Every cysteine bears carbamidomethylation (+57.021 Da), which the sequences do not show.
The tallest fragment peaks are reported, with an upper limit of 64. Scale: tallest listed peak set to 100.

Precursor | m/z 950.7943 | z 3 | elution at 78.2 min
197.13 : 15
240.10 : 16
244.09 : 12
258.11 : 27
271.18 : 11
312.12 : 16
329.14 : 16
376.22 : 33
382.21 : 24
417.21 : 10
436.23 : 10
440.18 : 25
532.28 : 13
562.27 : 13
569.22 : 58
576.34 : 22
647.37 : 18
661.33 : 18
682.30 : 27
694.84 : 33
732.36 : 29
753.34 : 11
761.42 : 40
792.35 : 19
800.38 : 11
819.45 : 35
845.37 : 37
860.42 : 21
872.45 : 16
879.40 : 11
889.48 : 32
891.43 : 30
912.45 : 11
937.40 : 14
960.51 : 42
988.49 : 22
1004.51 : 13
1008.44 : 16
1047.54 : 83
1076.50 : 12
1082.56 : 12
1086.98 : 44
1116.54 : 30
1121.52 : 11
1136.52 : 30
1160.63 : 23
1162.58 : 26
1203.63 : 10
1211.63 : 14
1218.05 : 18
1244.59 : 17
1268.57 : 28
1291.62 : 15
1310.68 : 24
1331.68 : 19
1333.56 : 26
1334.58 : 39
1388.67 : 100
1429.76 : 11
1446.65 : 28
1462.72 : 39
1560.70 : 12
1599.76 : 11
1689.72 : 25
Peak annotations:
792.35 y6
891.43 y7
1004.51 y8
1162.58 y10
1291.62 y11
1388.67 y12
694.84 y12²⁺
436.23 b4
819.45 b8
1047.54 b10
1203.63 b12
1331.68 b13
1462.72 b14
532.28 b5-NH3
271.18 a3
382.21 internal-PVGQ
Likeliest peptide: ANLHIGNVMPVGQMPEGTIVCNLEEK
Confidence: 90%
Close rivals: nothing close
Modified residues: only the fixed ones
Theoretical neutral mass: 2849.3874 Da
Error: -9.2 ppm
Matched intensity: 31%
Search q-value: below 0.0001
Protein match: Large ribosomal subunit protein uL2 (100118050, K7IWL3)
Organism: Nasonia vitripennis
Neutral mass: 2849.361 Da
Residues the ladder does not order: A1-H4, I5-V8, M9-P10, V11-G12, G17-T18, C21-K26
Further peaks fit a co-eluting peptide: AIMTYVSCYYHAFQGAQQAETAANR (3+), giving b4 417.21, y6 661.33, y7 732.36, y8 860.42, y11 1116.54, y12 1244.59, y15 1599.76

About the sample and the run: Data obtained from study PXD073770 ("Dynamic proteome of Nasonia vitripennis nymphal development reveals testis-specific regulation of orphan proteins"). The sample was taken from Nasonia vitripennis. Digested with trypsin. Spectrometer: Q Exactive HF.